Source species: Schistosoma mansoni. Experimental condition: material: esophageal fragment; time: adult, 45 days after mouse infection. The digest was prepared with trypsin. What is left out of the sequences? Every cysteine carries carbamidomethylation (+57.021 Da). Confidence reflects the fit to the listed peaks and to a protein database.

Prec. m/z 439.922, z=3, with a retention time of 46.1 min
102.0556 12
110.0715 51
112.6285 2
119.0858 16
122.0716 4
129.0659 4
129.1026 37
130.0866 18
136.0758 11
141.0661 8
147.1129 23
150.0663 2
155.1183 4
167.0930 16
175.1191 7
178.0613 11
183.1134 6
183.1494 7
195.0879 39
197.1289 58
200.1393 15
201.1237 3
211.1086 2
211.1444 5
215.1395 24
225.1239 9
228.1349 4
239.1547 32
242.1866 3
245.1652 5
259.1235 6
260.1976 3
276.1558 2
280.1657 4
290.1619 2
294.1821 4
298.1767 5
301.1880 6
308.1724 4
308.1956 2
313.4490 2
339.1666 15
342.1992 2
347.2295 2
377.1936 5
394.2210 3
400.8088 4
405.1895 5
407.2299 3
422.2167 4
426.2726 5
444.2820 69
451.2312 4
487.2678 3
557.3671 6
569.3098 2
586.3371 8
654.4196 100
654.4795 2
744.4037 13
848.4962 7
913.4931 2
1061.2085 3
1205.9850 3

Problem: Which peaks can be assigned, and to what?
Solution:
* 147.1129 = y1
* 260.1976 = y2
* 347.2295 = y3
* 444.2820 = y4
* 557.3671 = y5
* 654.4196 = y6
* 848.4962 = y8
* 129.1026 = y1-H2O
* 130.0866 = y1-NH3
* 242.1866 = y2-H2O
* 426.2726 = y4-H2O
* 225.1239 = b2-H2O
* 339.1666 = b3-H2O
* 102.0556 = a1
* 215.1395 = a2
* 167.0930 = int(GH-CO)
* 183.1134 = int(SL-H2O)
* 183.1494 = int(PL-CO)
* 195.0879 = int(GH)
* 200.1393 = int(LN-CO)
* 201.1237 = int(SL)
* 211.1444 = int(PL)
* 228.1349 = int(LN)
* 280.1657 = int(LPS-H2O)
* 298.1767 = int(LPS)
* 308.1724 = int(IGH)
* 308.1956 = int(PLP)
* 422.2167 = int(NIGH)
* 110.0715 = H immonium

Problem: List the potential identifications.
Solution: ELNIGHPLPSLK
Match confidence: 99%

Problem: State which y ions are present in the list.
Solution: y1, y2, y3, y4, y5, y6 and y8.